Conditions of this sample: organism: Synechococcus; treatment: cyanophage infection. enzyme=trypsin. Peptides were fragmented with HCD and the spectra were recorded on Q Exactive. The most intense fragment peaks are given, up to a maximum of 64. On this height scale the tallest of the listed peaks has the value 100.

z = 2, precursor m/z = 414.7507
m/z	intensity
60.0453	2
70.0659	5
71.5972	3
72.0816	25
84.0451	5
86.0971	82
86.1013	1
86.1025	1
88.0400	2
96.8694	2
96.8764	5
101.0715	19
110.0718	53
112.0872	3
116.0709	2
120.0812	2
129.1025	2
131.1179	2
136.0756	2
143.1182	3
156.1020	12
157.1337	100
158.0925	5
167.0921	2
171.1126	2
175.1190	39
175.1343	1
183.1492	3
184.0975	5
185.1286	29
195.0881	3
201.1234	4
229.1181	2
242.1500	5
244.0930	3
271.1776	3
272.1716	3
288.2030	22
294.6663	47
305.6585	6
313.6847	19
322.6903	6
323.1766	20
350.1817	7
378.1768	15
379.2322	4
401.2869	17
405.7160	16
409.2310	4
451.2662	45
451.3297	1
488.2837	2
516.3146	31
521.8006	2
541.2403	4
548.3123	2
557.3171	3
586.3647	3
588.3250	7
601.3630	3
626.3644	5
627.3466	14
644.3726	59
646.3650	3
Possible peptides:
1. ALQDLLR - 0.99
Mods: none
Molecular formula: C36H65N11O11
Calculated mass: 827.4865 Da
Intensity explained: 59%
Bond coverage: 6 of 6
Residues whose order the peaks leave open: none
Peak assignments: 157.1337 [a2+] | 86.0971 [imm L/I] | 644.3726 [y5+] | 175.1190 [y1+] | 516.3146 [y4+] | 185.1286 [b2+] | 288.2030 [y2+] | 101.0715 [imm Q] | 313.6847 [y5-H2O++] | 401.2869 [y3+] | 627.3466 [y5-NH3+] | 322.6903 [y5++] | 626.3644 [y5-H2O+] | 84.0451 [imm Q-NH3] | 158.0925 [y1-NH3+] | 242.1500 [int. LQ] | 379.2322 [y6++] | 201.1234 [int. DL-CO] | 112.0872 [imm R-NH3] | 244.0930 [int. QD] | 271.1776 [y2-NH3+] | 88.0400 [imm D] | 229.1181 [int. DL]